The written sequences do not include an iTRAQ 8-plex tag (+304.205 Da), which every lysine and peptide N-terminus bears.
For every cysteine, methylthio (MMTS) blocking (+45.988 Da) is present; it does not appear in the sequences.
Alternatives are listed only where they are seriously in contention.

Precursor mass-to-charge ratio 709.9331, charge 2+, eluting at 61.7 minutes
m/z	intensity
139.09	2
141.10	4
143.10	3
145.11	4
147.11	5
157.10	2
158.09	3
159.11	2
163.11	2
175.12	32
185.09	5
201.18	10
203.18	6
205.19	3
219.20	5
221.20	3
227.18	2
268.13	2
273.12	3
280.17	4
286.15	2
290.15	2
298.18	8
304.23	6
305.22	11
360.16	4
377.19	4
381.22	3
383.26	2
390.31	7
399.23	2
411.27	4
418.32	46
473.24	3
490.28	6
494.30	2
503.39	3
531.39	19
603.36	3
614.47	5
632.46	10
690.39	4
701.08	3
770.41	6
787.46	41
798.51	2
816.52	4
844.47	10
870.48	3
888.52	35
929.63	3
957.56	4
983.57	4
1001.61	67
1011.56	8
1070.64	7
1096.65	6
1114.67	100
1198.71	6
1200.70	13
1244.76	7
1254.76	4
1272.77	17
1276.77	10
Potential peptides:
1. LITPSILSDR (confidence 90%)
Molecular formula: C56[13C]7H111N16[15N]O19 | Monoisotopic mass: 1417.8447 Da | Precursor mass error: +4.9 ppm | Cleavages seen: 9 of 9 | Precursor neutral mass: 1417.852 Da
Explained peaks:
mz,ion
157.10,y1-H2O
158.09,y1-NH3
175.12,y1
273.12,y2-NH3
290.15,y2
360.16,y3-NH3
377.19,y3
390.31,a1
418.32,b1
473.24,y4-NH3
490.28,y4
503.39,a2
531.39,b2
603.36,y5
614.47,b3-H2O
632.46,b3
690.39,y6
701.08,precursor-H2O++
770.41,y7-NH3
787.46,y7
798.51,b5-H2O
816.52,b5
870.48,y8-H2O
888.52,y8
929.63,b6
983.57,y9-H2O
1001.61,y9
1244.76,b9

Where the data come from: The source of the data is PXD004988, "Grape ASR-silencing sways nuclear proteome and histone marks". Species sampled: Vitis vinifera. Experimental condition: strain: 41B embryogenic cell line; material: nuclei of embryogenic suspension cells; medium: half-strength MS medium with glycerol, maltose and naphthoxyacetic acid; extract: NaCl fraction (nucleosolic proteins); itraq mix: wild type (4 channels) and VvMSA-RNAi (4 channels). Enzyme: trypsin. The mass spectrometer used for acquisition was LTQ Orbitrap Velos. Fragment m/z values are accurate only to about 0.5.